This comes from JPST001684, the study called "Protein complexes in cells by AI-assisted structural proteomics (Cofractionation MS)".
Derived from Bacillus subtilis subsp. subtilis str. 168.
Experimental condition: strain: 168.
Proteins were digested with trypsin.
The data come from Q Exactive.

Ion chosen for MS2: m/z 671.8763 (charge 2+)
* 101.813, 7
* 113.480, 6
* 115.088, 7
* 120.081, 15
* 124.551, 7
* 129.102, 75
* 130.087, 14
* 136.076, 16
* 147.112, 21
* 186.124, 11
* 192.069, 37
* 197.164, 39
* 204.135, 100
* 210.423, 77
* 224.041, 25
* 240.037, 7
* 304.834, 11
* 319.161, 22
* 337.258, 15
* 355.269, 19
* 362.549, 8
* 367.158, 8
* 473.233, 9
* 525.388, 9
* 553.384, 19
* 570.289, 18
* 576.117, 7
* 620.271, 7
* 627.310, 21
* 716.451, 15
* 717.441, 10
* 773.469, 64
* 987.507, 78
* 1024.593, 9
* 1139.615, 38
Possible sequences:
- RGILLYGPPGN(+0.98)GK, almost certain
PTMs: deamidation on N11; Explained intensity: 54%; Species: Bacillus subtilis; Measured neutral mass: 1341.738 Da; Order not shown by the fragments: R1-L5, P9-G10
Marked peaks:
mz,ion
147.112,y(1)
204.135,y(2)
319.161,y(3)
473.233,y(5)
570.289,y(6)
627.310,y(7)
553.384,b(5)
716.451,b(6)
773.469,b(7)
1024.593,b(10)
1139.615,b(11)
129.102,y(1)-H2O
130.087,y(1)-NH3
186.124,y(2)-H2O
525.388,a(5)
136.076,immonium Y